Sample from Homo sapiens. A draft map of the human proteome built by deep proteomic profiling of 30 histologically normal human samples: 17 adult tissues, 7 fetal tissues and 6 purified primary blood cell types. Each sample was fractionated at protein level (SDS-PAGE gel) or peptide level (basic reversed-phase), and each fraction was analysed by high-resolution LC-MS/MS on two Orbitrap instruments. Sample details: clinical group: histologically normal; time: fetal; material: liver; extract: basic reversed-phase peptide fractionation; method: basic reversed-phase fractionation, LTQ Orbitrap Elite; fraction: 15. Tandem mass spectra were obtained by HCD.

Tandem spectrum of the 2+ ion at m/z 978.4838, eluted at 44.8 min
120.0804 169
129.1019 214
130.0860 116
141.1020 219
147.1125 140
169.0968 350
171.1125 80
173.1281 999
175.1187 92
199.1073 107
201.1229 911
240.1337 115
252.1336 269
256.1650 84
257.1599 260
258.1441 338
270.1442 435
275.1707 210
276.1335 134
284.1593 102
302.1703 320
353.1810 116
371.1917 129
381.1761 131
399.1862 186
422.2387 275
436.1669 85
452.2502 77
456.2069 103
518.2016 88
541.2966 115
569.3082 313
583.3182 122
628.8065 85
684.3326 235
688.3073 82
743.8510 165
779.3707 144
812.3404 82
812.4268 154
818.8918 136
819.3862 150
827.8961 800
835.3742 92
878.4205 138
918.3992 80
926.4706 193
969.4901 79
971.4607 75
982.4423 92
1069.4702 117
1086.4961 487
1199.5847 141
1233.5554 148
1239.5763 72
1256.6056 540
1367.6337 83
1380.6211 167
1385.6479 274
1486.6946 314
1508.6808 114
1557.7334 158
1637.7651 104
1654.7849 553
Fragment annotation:
147.11 y1+ +K
275.17 y2+ +Q
422.24 y3+ +F
569.31 y4+ +F
684.33 y5+ +D
812.43 y6+ +K
926.47 y7+ +N
1086.50 y8+ +C[Carbamidomethyl]
1199.58 y9+ +L
1256.61 y10+ +G
628.81 y10++
1385.65 y11+ +E
1486.69 y12+ +T
743.85 y12++
1557.73 y13+ +A
779.37 y13++
1654.78 y14+ +P
827.90 y14++
878.42 y15++ +T
201.12 b2+ +SL
302.17 b3+ +T
129.10 y1-H2O+
130.09 y1-NH3+
257.16 y2-H2O+
258.14 y2-NH3+
1069.47 y8-NH3+
1239.58 y10-NH3+
1367.63 y11-H2O+
1637.77 y14-NH3+
818.89 y14-H2O++
819.39 y14-NH3++
284.16 b3-H2O+
452.25 b5-H2O+
173.13 a2+
141.10 internal PA-CO
169.10 internal PA
171.11 internal GL
199.11 internal TP
252.13 internal TPA-H2O
270.14 internal TPA
276.13 internal FQ
371.19 internal TPAT
399.19 internal PATE
456.21 internal PATEG
518.20 internal C[Carbamidomethyl]NKD
120.08 Imm-F
Best candidate: SLTPATEGLC[Carbamidomethyl]NKDFFQK [99%]
Modifications: carbamidomethylation on C10 | Theoretical neutral mass: 1954.9459 Da | Mass error: +3.7 ppm | Share of listed intensity explained: 86% | Bond coverage: 15 of 16 | Species: Homo sapiens | Order not shown by the fragments: S1-L2